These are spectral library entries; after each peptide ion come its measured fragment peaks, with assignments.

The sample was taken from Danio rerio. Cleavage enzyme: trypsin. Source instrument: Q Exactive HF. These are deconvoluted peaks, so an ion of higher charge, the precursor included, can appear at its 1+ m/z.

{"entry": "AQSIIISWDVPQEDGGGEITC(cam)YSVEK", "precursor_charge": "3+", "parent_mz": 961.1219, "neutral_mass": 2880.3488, "mz": [200.103, 201.124, 204.087, 213.161, 216.100, 226.119, 233.165, 237.090, 258.144, 261.123, 269.126, 276.155, 287.136, 288.203, 311.174, 355.162, 357.178, 382.206, 389.144, 400.220, 462.259, 470.191, 488.213, 503.270, 513.299, 538.312, 579.779, 601.299, 632.335, 683.324, 745.424, 770.298, 773.321, 785.358, 794.361, 808.473, 843.397, 883.404, 886.401, 928.474, 937.492, 946.954, 999.491, 1072.551, 1088.592, 1090.574, 1128.517, 1147.652, 1148.634, 1185.546, 1188.653, 1216.556, 1231.521, 1242.590, 1273.595, 1298.630, 1299.584, 1300.604, 1315.660, 1414.611, 1431.730, 1543.663, 1750.771, 1768.771], "intensity": [8.6, 5.2, 5.5, 5.8, 3.8, 13.5, 4.1, 8.5, 4.5, 5.8, 8.6, 7.7, 8.5, 11.4, 4.8, 8.0, 6.7, 10.4, 7.3, 4.6, 9.1, 13.1, 4.2, 5.1, 7.6, 5.7, 4.2, 5.2, 6.4, 4.4, 8.3, 7.2, 15.9, 12.3, 6.5, 3.8, 8.5, 4.7, 30.7, 4.1, 6.2, 4.2, 8.4, 4.3, 23.9, 4.1, 4.2, 9.1, 4.6, 11.8, 4.5, 4.7, 4.8, 5.5, 4.5, 4.7, 13.8, 5.4, 4.8, 9.9, 8.3, 9.1, 10.7, 100.0], "assignment": ["b2", "internal SI", "", "", "internal QS", "internal PQ", "", "", "y2-H2O", "", "b3-H2O", "y2", "b3", "", "", "internal PQE", "internal GGEI", "b4-H2O", "internal SWD", "b4", "y4", "internal PQED", "internal SWDV", "", "b5", "", "", "", "", "", "", "", "", "y6", "", "", "", "", "y7", "", "", "", "y8", "", "", "", "y9", "", "", "y10", "", "", "", "y11", "", "", "y12", "", "", "y13", "", "y14", "y16-H2O", "y16"]}
Probability: 99%

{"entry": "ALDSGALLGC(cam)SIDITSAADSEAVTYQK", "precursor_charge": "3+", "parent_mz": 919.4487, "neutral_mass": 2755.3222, "mz": [197.129, 201.123, 215.139, 216.098, 226.119, 229.119, 240.134, 242.113, 242.149, 257.161, 258.144, 261.159, 275.171, 292.130, 300.154, 400.167, 402.114, 438.237, 444.208, 497.237, 513.304, 515.255, 533.203, 539.284, 557.289, 583.307, 586.239, 610.315, 628.332, 638.353, 646.285, 657.273, 709.390, 710.372, 741.418, 747.331, 759.371, 798.432, 803.399, 838.424, 889.403, 925.471, 926.463, 941.437, 958.477, 969.385, 1022.465, 1027.488, 1040.490, 1045.495, 1067.462, 1093.504, 1111.529, 1113.526, 1182.557, 1194.606, 1251.574, 1269.604, 1270.588, 1273.610, 1323.635, 1370.639, 1386.682, 1627.749], "intensity": [6.3, 13.6, 7.7, 8.8, 6.9, 8.6, 8.2, 7.8, 7.8, 9.1, 15.5, 7.9, 9.9, 9.1, 7.3, 6.2, 7.5, 33.2, 7.3, 6.4, 6.5, 29.1, 23.0, 99.2, 11.8, 8.7, 17.4, 11.7, 50.7, 24.6, 19.5, 19.0, 27.9, 7.7, 60.2, 10.1, 9.7, 8.5, 8.6, 17.1, 11.8, 24.0, 15.7, 6.5, 7.1, 6.2, 9.7, 11.1, 77.5, 8.7, 14.9, 10.8, 100.0, 13.9, 50.9, 14.4, 15.3, 36.6, 32.2, 60.5, 13.2, 55.5, 6.1, 7.7], "assignment": ["internal IT-H2O", "internal SI", "internal IT", "internal SGA", "", "internal LD", "", "", "internal GAL", "y2-H2O", "y2-NH3", "", "y2", "internal YQ", "b3", "", "", "y3", "b5", "b6-H2O", "", "b6", "", "y4", "", "", "", "b7-H2O", "b7", "y5", "", "", "y6", "", "b8", "", "", "b9", "", "y7", "", "y8", "", "", "b10", "", "y9-H2O", "b11-H2O", "y9", "b11", "", "y10-H2O", "y10", "", "y11", "", "y12-H2O", "y12", "", "b13", "", "y13", "b14", ""]}
Probability: 99%

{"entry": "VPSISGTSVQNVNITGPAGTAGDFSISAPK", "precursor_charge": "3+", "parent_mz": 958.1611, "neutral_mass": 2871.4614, "mz": [199.181, 200.140, 201.124, 214.119, 226.120, 228.134, 243.109, 244.166, 298.175, 311.173, 315.204, 327.169, 402.236, 586.297, 602.349, 628.348, 642.339, 694.361, 711.366, 729.377, 730.367, 749.414, 791.406, 820.376, 828.433, 829.919, 921.472, 927.460, 935.440, 944.406, 956.506, 992.506, 1053.521, 1057.487, 1070.551, 1093.554, 1132.540, 1150.574, 1152.605, 1169.611, 1169.622, 1217.701, 1219.685, 1221.612, 1274.629, 1283.665, 1284.651, 1298.650, 1300.643, 1300.662, 1318.666, 1357.673, 1375.689, 1377.677, 1379.713, 1396.724, 1396.751, 1439.674, 1458.722, 1460.799, 1476.729, 1478.719, 1851.937, 1898.839], "intensity": [6.7, 9.0, 5.3, 6.3, 7.6, 7.2, 6.1, 26.2, 8.3, 4.9, 8.0, 5.2, 11.5, 5.2, 5.6, 7.6, 5.5, 6.5, 8.4, 6.0, 6.2, 21.0, 7.5, 4.8, 17.5, 5.1, 46.2, 8.1, 9.4, 5.3, 14.5, 37.4, 5.6, 7.8, 55.8, 27.7, 8.3, 53.3, 11.3, 29.0, 17.0, 46.5, 11.1, 10.1, 6.7, 14.8, 20.5, 6.7, 4.9, 10.2, 100.0, 26.4, 67.7, 10.8, 5.0, 11.6, 28.9, 5.3, 5.6, 5.4, 45.9, 6.8, 16.7, 13.6], "assignment": ["", "internal VQ-CO", "internal SI", "internal NV", "internal GPA", "internal VQ", "internal QN", "y2", "y3-NH3", "", "y3", "internal TGPA", "y4", "", "y6", "", "b7", "", "b8-H2O", "b8", "y16-NH3²⁺", "y7", "", "", "b9", "", "y9", "", "", "", "b10", "y10", "b11-NH3", "", "b11", "y11", "", "y12", "b12-NH3", "b12", "", "", "", "y13", "", "b13", "", "", "", "y14-H2O", "y14", "y15-H2O", "y15", "", "b14-NH3", "", "b14", "", "y16-H2O", "", "y16", "", "", ""]}
Probability: 99%